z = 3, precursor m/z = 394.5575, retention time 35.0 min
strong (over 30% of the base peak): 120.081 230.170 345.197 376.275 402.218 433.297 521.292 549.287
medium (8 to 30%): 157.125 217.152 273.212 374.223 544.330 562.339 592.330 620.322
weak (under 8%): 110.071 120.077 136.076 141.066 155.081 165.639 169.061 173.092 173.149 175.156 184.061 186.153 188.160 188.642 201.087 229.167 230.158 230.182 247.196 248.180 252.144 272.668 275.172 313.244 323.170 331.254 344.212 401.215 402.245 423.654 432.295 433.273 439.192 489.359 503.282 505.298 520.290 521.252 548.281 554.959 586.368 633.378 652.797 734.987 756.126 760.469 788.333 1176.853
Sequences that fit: {"(tmt)-DGFAEGK(tmt)": "99%"}
Modified residues: a TMT 6/10/11-plex tag on the N-terminus and a TMT 6/10/11-plex tag on K7; Molecular formula: C47[13C]8H86N10[15N]2O16; Monoisotopic mass: 1180.6494 Da; Backbone bonds with an ion: 6 of 6; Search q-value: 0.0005; Order not shown by the fragments: none
Peak assignments:
* 376.275 = y1 +K(tmt)
* 188.642 = y1++
* 433.297 = y2 +G
* 217.152 = y2++
* 562.339 = y3 +E
* 633.378 = y4 +A
* 345.197 = b1 +(tmt)-D
* 402.218 = b2 +G
* 549.287 = b3 +F
* 620.322 = b4 +A
* 544.330 = y3-H2O
* 272.668 = y3-H2O++
* 374.223 = a2
* 521.292 = a3
* 592.330 = a4
* 173.092 = int(AE-CO)
* 201.087 = int(AE)
* 120.081 = imm(F)
* 230.170 = whole tag

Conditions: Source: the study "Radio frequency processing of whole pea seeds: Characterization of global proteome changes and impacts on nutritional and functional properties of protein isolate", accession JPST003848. organism=Lathyrus oleraceus subsp. oleraceus. Sample conditions: material: seed protein isolate. Digestion protease: trypsin. Spectra were recorded on Q Exactive using HCD fragmentation.